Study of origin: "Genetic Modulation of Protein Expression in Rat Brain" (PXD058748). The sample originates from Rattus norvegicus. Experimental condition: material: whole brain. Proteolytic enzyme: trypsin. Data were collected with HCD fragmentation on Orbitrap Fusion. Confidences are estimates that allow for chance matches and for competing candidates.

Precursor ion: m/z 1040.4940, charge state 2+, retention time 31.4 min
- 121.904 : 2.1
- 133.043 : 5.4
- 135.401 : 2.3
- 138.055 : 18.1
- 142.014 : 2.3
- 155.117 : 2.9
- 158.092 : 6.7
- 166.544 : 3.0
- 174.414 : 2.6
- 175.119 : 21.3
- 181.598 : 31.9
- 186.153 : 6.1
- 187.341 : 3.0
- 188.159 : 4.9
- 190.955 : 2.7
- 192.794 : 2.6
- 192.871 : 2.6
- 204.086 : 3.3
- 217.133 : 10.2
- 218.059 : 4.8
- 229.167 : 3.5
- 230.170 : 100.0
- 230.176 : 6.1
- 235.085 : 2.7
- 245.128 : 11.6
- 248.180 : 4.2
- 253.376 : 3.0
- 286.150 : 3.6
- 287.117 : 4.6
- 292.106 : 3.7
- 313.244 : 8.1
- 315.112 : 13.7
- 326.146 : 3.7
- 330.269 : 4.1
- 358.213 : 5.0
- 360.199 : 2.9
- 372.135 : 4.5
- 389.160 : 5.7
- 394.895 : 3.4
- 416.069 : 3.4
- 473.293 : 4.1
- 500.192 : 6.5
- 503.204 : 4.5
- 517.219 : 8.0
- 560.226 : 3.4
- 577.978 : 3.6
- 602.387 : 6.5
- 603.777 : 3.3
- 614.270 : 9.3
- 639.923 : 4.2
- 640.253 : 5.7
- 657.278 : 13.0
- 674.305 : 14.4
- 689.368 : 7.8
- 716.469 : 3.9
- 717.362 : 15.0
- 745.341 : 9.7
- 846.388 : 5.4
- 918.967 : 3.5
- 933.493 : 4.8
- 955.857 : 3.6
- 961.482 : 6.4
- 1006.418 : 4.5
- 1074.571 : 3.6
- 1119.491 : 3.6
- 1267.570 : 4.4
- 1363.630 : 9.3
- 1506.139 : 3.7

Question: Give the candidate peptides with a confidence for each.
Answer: (ac)-SDDK(tmt)PFLC(cam)TAPGC(cam)GQR [0.99]

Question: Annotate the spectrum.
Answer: 230.170 tag ion, 175.119 y1+, 717.362 b4+, 674.305 y6+, 315.112 int. PGC(cam), 657.278 y6-NH3+, 745.341 y7+, 1363.630 y12+, 689.368 a4+, 158.092 y1-NH3+, 602.387 int. K(tmt)PF, 500.192 int. PGC(cam)GQ, 961.482 b6+, 133.043 C(cam) immonium, 846.388 y8+, 358.213 int. PFL, 933.493 a6+, 1006.418 y9+, 503.204 y4-NH3+, 372.135 int. PGC(cam)G, 1074.571 b7+, 286.150 y2-NH3+, 560.226 y5-NH3+, 360.199 y3+

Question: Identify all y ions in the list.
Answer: y1, y3, y6, y7, y8, y9 and y12.

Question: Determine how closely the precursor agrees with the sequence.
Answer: Theory gives m/z 1040.4931; the error is then +0.9 ppm.

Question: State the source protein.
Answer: Cyclic AMP-dependent transcription factor ATF-2 (Atf2, Q00969), residues 2 to 17.

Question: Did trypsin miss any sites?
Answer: No.